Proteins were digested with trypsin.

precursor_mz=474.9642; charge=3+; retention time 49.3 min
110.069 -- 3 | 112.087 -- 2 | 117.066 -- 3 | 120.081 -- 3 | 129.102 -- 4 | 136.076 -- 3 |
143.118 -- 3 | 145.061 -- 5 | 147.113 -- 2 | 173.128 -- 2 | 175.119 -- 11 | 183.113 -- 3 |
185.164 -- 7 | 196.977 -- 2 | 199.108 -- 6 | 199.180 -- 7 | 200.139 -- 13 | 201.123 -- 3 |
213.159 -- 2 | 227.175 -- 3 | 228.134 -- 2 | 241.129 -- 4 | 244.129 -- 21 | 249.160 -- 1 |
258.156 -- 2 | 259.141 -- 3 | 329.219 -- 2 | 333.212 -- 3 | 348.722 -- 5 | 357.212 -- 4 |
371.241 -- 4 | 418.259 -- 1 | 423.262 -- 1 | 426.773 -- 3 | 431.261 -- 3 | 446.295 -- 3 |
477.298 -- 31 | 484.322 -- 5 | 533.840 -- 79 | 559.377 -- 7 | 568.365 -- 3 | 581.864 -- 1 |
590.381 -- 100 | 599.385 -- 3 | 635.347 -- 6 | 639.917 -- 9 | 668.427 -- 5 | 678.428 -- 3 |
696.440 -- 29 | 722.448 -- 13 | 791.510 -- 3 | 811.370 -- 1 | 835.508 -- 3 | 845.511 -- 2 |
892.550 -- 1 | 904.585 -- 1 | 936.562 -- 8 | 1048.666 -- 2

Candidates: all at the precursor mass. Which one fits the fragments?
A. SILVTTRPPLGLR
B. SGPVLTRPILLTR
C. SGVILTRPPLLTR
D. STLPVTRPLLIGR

Candidate C. b and y ions that find a matching peak: 3 for A, 4 for B, 13 for C and 2 for D.

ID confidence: secure, 99%
Peak identities: imm(R-NH3) 112.087 | a2 117.066 | b2 145.061 | y1 175.119 | internal VI-CO 185.164 | internal IL-CO 199.180 | internal VI 213.159 | internal IL 227.175 | b3 244.129 | y2-H2O 258.156 | y2-NH3 259.141 | a4 329.219 | y6^2+ 348.722 | b4 357.212 | y3-H2O 371.241 | y7-NH3^2+ 418.259 | y7^2+ 426.773 | y8^2+ 477.298 | y4-H2O 484.322 | y9^2+ 533.840 | y10-NH3^2+ 581.864 | y10^2+ 590.381 | y5 599.385 | y11^2+ 639.917 | y12^2+ 668.427 | y6-H2O 678.428 | y6 696.440 | y7-NH3 835.508 | y8-NH3 936.562 | y9-H2O 1048.666
Another precursor seems to contribute: NLYIISVK/2 at m/z 475.29, with y1 147.113 | b2 228.134 | y3 333.212 | y4 446.295 | y5 559.377 | y6 722.448